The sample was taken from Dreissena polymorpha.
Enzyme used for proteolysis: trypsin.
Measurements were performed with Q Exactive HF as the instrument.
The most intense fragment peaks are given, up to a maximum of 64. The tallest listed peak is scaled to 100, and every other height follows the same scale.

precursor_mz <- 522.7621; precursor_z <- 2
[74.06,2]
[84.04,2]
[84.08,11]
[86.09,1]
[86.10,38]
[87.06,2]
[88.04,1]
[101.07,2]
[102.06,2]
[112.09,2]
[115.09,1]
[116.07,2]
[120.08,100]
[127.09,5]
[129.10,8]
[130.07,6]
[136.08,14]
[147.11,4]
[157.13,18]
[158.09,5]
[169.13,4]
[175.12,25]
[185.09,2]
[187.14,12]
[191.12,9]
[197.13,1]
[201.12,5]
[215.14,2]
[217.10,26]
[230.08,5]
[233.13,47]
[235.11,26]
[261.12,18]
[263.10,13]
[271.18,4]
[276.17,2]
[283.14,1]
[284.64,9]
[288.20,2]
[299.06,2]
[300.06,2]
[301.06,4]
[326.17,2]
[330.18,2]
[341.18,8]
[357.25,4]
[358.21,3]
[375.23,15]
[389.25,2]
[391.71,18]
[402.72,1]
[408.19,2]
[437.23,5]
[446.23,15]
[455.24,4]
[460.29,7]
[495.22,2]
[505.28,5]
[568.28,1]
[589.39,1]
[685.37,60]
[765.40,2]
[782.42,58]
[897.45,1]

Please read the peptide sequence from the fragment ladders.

Neutral mass 1043.510 Da (precursor m/z 522.7621, 2+).

Series: y; read from: C-terminus; start: water plus a proton (19.018):
y1 175.12: +156.10 = R
y2 288.20: +113.08 = L/I
y3 375.23: +87.03 = S
y5 685.37: +310.14 = possibly F + Y (order not shown)
y6 782.42: +97.05 = P
y7 897.45: +115.03 = D
Last y ion to whole peptide (MH+): 147.07 = F

These steps get as far as FDP{310.14}SLR, leaving the gaps open. L is written for L/I.

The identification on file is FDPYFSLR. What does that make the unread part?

- YF: calculated 310.132, observed 310.14
Whole peptide: calculated 1043.508 Da, measured 1043.510.

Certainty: near certain
Ion assignments: 120.08 = F immonium, 685.37 = y5, 782.42 = y6, 233.13 = int(PY-CO), 86.10 = L/I immonium, 235.11 = a2, 175.12 = y1, 391.71 = y6^2, 261.12 = int(PY), 375.23 = y3, 136.08 = Y immonium, 263.10 = b2, 201.12 = int(SL), 158.09 = y1-NH3, 505.28 = y4-NH3, 271.18 = y2-NH3, 358.21 = y3-NH3, 112.09 = R-NH3 immonium, 765.40 = y6-NH3, 408.19 = int(PYF), 288.20 = y2, 495.22 = int(PYFS), 88.04 = D immonium, 897.45 = y7